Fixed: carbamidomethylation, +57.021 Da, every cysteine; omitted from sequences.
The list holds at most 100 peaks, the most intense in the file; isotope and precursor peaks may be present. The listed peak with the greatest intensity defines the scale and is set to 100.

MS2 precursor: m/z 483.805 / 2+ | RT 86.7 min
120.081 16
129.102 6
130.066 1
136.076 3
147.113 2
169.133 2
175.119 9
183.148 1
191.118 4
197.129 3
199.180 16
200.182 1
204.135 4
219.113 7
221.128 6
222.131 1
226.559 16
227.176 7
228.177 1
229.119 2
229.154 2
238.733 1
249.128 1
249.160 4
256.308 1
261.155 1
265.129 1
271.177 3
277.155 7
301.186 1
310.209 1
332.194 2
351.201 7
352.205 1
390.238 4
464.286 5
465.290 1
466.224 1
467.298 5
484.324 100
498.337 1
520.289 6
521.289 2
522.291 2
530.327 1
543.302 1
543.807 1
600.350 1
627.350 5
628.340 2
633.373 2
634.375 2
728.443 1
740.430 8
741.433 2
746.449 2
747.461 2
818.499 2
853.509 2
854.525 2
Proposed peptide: ILIYLFGK
Conf.: 99%
Mods: none
Molecular formula: C50H79N9O10
Monoisotopic mass: 965.5950 Da
Explained intensity: 30%
Cleavages seen: 7 of 7
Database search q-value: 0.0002
Organism: Fervidobacterium pennivorans
Measured neutral mass: 965.595 Da
Order not fixed by the main ion series: none
Fragment annotation:
m/z 120.081: F immonium
m/z 129.102: y1-H2O
m/z 136.076: Y immonium
m/z 147.113: y1
m/z 199.180: a2
m/z 200.182: a2 isotope
m/z 204.135: y2
m/z 227.176: b2
m/z 228.177: b2 isotope
m/z 351.201: y3
m/z 352.205: y3 isotope
m/z 390.238: internal LIY
m/z 464.286: y4
m/z 465.290: y4 isotope
m/z 627.350: y5
m/z 740.430: y6
m/z 741.433: y6 isotope
m/z 853.509: y7

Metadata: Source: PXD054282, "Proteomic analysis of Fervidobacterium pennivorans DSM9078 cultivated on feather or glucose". Sample source (organism): Fervidobacterium pennivorans DSM 9078. Sample conditions: strain: DSM 9078; genome: CP003260. Protease used: trypsin. Measurements were performed with Orbitrap Exploris 480 as the instrument.